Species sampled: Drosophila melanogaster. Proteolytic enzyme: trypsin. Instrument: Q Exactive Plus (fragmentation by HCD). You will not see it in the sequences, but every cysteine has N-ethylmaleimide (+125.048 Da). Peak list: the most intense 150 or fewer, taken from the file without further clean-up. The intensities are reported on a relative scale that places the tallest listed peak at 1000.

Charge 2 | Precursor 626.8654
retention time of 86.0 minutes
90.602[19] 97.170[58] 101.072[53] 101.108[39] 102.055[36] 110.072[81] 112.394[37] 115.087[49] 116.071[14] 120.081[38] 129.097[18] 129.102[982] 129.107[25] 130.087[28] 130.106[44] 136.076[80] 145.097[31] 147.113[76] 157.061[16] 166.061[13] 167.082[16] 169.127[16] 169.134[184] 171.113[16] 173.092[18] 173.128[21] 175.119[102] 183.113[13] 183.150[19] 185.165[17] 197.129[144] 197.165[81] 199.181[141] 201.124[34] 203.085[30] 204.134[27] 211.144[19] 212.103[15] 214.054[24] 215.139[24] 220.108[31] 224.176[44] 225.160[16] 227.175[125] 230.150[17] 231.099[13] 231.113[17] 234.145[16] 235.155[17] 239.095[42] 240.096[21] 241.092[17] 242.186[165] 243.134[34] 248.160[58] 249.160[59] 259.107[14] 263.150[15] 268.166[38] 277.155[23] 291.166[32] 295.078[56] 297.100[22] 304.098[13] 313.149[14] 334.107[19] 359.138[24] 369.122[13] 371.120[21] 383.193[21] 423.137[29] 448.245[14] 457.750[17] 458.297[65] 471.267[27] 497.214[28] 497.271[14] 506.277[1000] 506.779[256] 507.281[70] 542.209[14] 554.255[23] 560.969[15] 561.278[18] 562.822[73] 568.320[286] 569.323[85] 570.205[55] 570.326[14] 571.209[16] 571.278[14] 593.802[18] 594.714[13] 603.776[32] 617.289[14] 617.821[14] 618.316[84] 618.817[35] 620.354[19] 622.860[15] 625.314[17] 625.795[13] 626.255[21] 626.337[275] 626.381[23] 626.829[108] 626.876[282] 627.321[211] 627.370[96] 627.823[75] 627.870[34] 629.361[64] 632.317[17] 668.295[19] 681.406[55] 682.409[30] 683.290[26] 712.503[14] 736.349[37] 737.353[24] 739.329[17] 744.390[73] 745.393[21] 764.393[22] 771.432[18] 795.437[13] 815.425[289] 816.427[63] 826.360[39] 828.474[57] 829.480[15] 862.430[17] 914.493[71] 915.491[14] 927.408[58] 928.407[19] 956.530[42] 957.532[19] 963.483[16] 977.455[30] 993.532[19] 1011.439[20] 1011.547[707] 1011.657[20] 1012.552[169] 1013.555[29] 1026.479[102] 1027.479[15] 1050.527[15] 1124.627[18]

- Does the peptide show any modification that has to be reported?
  None to report.

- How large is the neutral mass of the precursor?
  Taking the proton mass 1.00728 off the m/z and then multiplying by 2 gives 1251.716 Da.

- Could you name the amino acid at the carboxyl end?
  K, that is, lysine.

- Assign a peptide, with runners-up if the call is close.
  KIPVADGNPLTK
Confidence: near certain
Other contenders: none found

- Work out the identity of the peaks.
  101.108,a1
129.102,y1-H2O
130.087,y1-NH3
130.106,y1-H2O 13C
147.113,y1
169.134,internal PV-CO
171.113,internal VA
183.150,internal IP-CO
197.129,internal PV
211.144,internal IP
212.103,internal NP
215.139,internal LT
224.176,b2-H2O
225.160,b2-NH3
230.150,y2-H2O
242.186,b2
248.160,y2
268.166,internal PVA
383.193,internal PVAD
457.750,y9^2
458.297,y4
497.271,y10-H2O^2
506.277,y10^2
506.779,y10^2 13C
507.281,y10^2 13C2
554.255,internal PVADGN
562.822,y11^2
629.361,y6
744.390,y7
745.393,y7 13C
795.437,b8
815.425,y8
816.427,y8 13C
914.493,y9
915.491,y9 13C
993.532,y10-H2O
1011.547,y10
1012.552,y10 13C
1013.555,y10 13C2
1124.627,y11
Probably mixed in: LIVTSATMDSSK, charge 2, m/z 626.83; its peaks: b2 227.175, y2 234.145, y6 668.295, y7 739.329, y8 826.360, y9 927.408, y10 1026.479